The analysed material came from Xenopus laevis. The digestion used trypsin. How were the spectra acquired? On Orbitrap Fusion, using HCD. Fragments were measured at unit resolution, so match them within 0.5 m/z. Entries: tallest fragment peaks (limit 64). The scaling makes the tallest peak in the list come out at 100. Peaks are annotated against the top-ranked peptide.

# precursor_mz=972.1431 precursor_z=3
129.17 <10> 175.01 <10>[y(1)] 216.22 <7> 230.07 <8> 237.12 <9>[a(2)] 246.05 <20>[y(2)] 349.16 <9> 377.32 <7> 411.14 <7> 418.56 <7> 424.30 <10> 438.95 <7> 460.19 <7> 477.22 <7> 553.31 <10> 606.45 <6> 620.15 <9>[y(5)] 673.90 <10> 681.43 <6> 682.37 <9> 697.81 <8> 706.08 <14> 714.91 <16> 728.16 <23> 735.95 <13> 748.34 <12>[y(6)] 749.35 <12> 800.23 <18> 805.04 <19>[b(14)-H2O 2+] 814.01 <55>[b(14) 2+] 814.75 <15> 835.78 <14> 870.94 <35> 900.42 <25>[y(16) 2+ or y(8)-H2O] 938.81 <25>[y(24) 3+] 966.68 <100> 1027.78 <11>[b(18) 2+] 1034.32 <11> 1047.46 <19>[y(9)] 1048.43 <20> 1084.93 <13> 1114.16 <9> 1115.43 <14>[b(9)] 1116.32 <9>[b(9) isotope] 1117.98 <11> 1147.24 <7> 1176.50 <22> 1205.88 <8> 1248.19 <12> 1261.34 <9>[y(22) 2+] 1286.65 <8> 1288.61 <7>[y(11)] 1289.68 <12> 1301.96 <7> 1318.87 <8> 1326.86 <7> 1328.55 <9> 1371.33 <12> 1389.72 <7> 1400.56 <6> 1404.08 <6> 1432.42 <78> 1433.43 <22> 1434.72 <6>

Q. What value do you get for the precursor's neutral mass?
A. It comes to 2913.407 Da, via (m/z − 1.00728) × 3.

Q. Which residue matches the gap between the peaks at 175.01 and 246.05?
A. Spacing 71.04 -> alanine (A), residue mass 71.04.

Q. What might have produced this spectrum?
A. TYEEGLRHEPTNAQLKEGLQNMEAR - 0.99

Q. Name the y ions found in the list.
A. y1, y2, y5, y6, y9, y11, y22 and y24.

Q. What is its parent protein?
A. Stress-induced-phosphoprotein 1 (stip1, Q7ZWU1), residues 94 to 118 (other genes whose proteins hold it: 2).